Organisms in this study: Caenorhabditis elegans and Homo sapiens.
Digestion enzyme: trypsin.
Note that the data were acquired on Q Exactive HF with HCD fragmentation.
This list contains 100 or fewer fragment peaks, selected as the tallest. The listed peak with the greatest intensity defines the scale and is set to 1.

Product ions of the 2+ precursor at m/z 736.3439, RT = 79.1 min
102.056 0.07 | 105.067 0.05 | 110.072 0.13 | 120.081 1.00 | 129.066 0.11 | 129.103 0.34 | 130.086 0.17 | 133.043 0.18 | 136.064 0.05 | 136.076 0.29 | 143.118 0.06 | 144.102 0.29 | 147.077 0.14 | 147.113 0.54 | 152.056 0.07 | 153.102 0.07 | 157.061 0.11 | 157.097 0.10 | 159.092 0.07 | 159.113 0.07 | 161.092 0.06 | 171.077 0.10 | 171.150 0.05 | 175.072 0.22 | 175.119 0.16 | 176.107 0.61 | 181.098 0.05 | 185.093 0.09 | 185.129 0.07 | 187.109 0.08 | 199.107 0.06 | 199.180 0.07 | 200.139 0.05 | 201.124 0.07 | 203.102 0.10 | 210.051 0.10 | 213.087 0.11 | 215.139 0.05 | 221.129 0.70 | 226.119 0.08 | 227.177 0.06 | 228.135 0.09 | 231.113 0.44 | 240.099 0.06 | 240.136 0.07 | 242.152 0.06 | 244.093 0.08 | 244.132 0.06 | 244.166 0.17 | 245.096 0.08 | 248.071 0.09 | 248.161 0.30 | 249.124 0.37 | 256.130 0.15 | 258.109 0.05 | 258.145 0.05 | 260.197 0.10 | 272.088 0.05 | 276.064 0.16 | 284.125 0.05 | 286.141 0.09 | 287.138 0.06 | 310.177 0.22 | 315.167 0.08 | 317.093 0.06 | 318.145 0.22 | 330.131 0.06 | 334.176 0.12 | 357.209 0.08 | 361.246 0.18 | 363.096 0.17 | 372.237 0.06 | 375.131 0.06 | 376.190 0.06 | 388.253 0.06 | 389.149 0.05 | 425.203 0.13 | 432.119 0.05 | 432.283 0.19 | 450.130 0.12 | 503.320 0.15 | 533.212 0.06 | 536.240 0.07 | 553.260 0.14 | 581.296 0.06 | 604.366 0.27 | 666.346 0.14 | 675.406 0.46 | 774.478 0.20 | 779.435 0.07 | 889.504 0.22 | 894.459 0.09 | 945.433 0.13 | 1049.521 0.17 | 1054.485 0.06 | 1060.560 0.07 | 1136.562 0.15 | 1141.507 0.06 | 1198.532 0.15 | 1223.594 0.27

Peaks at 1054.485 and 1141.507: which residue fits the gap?
Observed 87.022, residue mass 87.032, matched to serine (S).

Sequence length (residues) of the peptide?
The peptide is 13 residues long.

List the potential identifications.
{"SSVGSC[+57.0215]DIIQDYK": 0.99}

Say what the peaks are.
129.103 = y1-H2O, 130.086 = y1-NH3, 133.043 = immonium C(cam), 136.076 = immonium Y, 147.077 = a2, 147.113 = y1, 157.061 = b2-H2O, 175.072 = b2, 256.130 = b3-H2O, 310.177 = y2, 425.203 = y3, 536.240 = y4-NH3, 553.260 = y4, 666.346 = y5, 779.435 = y6, 894.459 = y7, 1054.485 = y8, 1141.507 = y9, 1198.532 = y10

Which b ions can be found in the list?
b2.

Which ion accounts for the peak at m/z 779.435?
For m/z 779.435, the assignment is y6: the last 6 residues (IIQDYK), charge 1+.

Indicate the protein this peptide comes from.
BTB domain-containing protein (ivns-1, Q21854, Caenorhabditis elegans), residues 351 to 363.